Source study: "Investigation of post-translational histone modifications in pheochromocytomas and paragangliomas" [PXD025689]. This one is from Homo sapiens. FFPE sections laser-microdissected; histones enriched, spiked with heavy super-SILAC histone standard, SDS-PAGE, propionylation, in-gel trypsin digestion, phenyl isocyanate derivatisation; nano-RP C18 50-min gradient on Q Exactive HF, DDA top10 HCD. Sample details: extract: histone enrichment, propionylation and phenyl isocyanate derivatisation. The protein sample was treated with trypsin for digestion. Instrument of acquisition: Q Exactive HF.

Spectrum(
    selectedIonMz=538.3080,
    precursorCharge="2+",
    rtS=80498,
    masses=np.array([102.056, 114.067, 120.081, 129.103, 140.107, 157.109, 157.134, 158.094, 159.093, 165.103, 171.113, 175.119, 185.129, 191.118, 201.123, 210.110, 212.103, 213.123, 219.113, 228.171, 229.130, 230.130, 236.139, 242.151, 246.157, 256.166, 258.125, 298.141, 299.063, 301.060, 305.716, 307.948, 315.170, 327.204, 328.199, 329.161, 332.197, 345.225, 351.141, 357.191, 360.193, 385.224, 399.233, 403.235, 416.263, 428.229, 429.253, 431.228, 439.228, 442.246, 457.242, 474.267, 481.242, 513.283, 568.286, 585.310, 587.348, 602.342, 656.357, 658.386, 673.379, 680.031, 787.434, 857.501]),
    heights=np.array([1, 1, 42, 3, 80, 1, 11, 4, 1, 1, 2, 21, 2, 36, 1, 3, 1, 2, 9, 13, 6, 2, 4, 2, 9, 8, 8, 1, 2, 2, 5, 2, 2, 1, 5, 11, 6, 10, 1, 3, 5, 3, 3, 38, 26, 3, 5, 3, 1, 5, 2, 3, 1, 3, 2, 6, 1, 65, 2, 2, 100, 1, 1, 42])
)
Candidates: {"AFK[Propionyl]AWAVAR": 0.90}
Mods: propionylation on K3
Calculated mass: 1074.5974 Da
Explained intensity: 78%
Backbone bonds with an ion: 7 of 8
Precursor neutral mass: 1074.601 Da
Residues the ladder does not order: A1-F2
Ions assigned: 120.08 -> imm(F) | 157.11 -> y1-H2O | 158.09 -> y1-NH3 | 159.09 -> imm(W) | 171.11 -> internal-AV | 175.12 -> y1 | 191.12 -> a2 | 219.11 -> b2 | 228.17 -> internal-K[Propionyl]A-CO | 229.13 -> y2-NH3 | 230.13 -> internal-AW-CO | 242.15 -> internal-AVA | 246.16 -> y2 | 256.17 -> internal-K[Propionyl]A | 258.13 -> internal-AW | 328.20 -> y3-NH3 | 329.16 -> internal-AWA | 332.20 -> internal-FK[Propionyl] | 345.23 -> y3 | 357.19 -> b6-H2O^2+ | 385.22 -> b3-H2O | 399.23 -> y4-NH3 | 403.24 -> b3 | 416.26 -> y4 | 428.23 -> internal-AWAV | 429.25 -> y7^2+ | 442.25 -> b8-H2O^2+ | 457.24 -> b4-NH3 | 474.27 -> b4 | 513.28 -> internal-K[Propionyl]AWA | 585.31 -> y5-NH3 | 602.34 -> y5 | 656.36 -> y6-NH3 | 673.38 -> y6 | 857.50 -> y7